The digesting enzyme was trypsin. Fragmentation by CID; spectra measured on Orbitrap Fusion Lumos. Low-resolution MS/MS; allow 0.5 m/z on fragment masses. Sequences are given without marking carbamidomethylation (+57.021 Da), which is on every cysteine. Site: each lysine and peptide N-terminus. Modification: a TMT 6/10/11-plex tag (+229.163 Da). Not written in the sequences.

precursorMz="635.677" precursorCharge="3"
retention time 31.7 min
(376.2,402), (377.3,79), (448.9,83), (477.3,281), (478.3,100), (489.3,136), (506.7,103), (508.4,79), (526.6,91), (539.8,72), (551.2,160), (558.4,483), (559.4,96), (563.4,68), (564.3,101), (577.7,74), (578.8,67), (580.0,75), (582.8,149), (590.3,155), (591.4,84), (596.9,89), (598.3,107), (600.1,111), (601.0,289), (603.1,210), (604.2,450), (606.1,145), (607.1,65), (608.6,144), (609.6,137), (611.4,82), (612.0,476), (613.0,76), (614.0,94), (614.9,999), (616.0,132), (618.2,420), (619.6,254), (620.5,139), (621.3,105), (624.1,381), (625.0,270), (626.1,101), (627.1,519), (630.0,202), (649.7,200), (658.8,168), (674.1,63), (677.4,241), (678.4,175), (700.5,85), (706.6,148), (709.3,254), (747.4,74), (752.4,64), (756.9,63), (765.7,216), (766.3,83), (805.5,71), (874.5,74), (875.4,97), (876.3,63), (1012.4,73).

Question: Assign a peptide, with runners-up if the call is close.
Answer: EQHQTM[Oxidation]DISLTK (0.99)

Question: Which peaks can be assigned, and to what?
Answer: 376.2 y1, 377.3 y1 13C, 477.3 y2, 478.3 y2 13C, 558.4 b7^2, 577.7 y8^2, 590.3 y3, 614.9 b8^2, 677.4 y4, 752.4 b4

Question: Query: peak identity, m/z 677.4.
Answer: Identity of m/z 677.4: y4 - the last 4 residues (SLTK), charge 1+.

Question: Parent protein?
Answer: Protein Daple (CCDC88C, Q9P219), residues 1305 to 1316.

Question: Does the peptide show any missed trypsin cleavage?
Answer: No missed cleavages.